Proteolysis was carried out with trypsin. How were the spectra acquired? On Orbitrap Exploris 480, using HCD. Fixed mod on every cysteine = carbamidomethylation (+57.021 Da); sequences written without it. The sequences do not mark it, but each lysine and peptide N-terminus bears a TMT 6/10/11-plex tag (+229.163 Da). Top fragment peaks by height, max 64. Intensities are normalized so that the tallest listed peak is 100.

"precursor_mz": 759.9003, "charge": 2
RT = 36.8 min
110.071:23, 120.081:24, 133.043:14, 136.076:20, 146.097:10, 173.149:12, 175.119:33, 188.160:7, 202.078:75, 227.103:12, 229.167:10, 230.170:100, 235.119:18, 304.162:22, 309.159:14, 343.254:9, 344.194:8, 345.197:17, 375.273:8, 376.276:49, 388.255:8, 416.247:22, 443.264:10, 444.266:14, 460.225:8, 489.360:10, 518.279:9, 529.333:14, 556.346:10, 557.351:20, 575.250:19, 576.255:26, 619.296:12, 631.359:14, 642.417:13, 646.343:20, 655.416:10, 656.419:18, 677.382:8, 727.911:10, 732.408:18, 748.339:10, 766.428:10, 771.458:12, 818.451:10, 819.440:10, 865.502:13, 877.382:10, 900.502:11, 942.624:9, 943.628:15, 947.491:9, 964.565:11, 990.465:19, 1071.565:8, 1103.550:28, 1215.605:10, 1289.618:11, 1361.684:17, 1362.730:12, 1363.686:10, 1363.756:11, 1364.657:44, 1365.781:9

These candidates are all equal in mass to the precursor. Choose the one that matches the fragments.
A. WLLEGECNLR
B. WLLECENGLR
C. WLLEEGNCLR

WLLEEGNCLR, choice C. The b and y ions that match come to 9 for A, 9 for B and 12 for C.

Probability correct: 99%
Marked peaks: imm. C(cam) = 133.043; y1 = 175.119; whole tag = 230.170; a1 = 388.255; b1 = 416.247; b2 = 529.333; y5 = 619.296; b3 = 642.417; y6 = 748.339; b4 = 771.458; y7 = 877.382; b5 = 900.502; y8 = 990.465; b7 = 1071.565; y9 = 1103.550